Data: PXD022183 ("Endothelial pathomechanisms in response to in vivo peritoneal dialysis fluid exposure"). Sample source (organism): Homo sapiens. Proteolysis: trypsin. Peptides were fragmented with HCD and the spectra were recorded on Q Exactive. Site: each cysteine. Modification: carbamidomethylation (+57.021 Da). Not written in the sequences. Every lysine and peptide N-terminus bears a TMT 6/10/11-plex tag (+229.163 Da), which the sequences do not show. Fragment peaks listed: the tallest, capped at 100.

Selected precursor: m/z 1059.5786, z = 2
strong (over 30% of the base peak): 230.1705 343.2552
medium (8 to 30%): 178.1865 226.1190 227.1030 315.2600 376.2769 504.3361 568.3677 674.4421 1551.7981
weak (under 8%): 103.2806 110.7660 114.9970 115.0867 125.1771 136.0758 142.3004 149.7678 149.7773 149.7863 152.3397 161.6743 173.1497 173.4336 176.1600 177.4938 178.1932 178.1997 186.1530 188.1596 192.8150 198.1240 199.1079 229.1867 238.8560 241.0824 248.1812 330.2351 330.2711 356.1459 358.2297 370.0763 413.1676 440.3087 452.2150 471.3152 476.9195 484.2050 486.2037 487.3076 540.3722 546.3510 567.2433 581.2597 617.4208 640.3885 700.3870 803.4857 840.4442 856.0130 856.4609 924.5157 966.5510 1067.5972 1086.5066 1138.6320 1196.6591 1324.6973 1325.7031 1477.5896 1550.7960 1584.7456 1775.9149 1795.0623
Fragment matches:
* 136.08 = imm Y
* 230.17 = tag ion
* 315.26 = a1
* 343.26 = b1
* 356.15 = int. PEE
* 376.28 = y1
* 413.17 = int. PEEG
* 440.31 = b2
* 452.22 = int. PQPE
* 484.21 = int. QPEE
* 487.31 = y2-NH3
* 504.34 = y2
* 540.37 = a3
* 568.37 = b3
* 581.26 = int. PQPEE
* 617.42 = y3
* 674.44 = y4
* 803.49 = y5
* 966.55 = y6
* 1067.60 = y7
* 1138.63 = y8
* 1324.70 = y10
* 1325.70 = y10 isotope
* 1550.80 = y12
* 1775.91 = y14
Suggested sequence: LPQPEEGATYEGIQK
Reliability: high, 85%
Next best: IPQPEEGATYEGIQK (very low, 15%)
Mass alone cannot separate the I and L versions.
Molecular formula: C89[13C]8H154N20[15N]2O30
Bond coverage: 12 of 14
Order taken from the database: P4-E5, E6-G7